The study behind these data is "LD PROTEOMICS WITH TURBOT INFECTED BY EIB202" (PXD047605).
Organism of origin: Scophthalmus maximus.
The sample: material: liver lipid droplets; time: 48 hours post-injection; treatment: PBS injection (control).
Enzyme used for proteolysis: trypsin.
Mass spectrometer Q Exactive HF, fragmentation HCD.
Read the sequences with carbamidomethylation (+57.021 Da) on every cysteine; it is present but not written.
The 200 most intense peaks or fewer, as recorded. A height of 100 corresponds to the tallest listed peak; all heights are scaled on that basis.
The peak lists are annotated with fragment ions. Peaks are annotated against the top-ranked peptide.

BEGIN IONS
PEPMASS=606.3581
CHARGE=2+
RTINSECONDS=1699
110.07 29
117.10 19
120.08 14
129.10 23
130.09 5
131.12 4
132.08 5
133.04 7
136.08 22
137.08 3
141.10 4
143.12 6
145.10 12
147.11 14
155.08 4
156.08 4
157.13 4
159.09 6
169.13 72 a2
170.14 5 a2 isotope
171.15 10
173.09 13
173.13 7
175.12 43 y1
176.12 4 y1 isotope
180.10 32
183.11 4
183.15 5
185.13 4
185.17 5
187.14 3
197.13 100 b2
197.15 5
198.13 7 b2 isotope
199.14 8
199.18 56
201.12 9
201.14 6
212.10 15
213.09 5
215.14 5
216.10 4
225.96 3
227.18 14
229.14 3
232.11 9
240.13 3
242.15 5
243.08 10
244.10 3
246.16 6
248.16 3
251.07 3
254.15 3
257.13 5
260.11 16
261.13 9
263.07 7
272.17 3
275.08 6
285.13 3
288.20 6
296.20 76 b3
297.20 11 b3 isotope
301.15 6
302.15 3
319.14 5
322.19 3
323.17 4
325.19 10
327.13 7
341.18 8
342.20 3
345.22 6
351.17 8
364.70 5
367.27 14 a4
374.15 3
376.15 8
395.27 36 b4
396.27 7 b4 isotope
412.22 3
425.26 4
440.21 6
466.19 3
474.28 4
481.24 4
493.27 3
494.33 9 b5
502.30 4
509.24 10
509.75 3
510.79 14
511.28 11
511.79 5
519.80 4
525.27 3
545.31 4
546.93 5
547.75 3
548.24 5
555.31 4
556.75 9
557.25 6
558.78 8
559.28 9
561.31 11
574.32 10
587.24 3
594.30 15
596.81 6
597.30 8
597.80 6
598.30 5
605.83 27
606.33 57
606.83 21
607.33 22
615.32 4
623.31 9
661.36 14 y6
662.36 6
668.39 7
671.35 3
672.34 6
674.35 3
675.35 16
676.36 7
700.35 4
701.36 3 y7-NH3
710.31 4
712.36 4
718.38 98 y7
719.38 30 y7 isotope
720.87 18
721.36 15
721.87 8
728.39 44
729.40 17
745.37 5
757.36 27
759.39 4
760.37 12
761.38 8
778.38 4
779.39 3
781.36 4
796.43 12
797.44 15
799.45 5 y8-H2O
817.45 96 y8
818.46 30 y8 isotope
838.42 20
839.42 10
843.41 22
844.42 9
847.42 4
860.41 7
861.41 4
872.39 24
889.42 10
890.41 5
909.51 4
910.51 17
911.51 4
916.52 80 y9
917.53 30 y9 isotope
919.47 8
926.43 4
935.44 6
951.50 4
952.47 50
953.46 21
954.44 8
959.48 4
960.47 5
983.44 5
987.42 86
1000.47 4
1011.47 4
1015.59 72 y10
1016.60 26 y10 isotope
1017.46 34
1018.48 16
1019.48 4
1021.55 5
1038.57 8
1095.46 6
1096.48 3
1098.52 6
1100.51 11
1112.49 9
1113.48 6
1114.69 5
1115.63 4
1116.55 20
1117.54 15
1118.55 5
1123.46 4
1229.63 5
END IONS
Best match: PVVVVGSSALQR
Probability correct: 99%
Chemical formula: C53H94N16O16
Theoretical neutral mass: 1210.7034 Da
Share of listed intensity explained: 34%
Backbone bonds with an ion: 6 of 11
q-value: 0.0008
Neutral mass: 1210.702 Da
Residues the ladder does not order: P1-V2, S7-Q11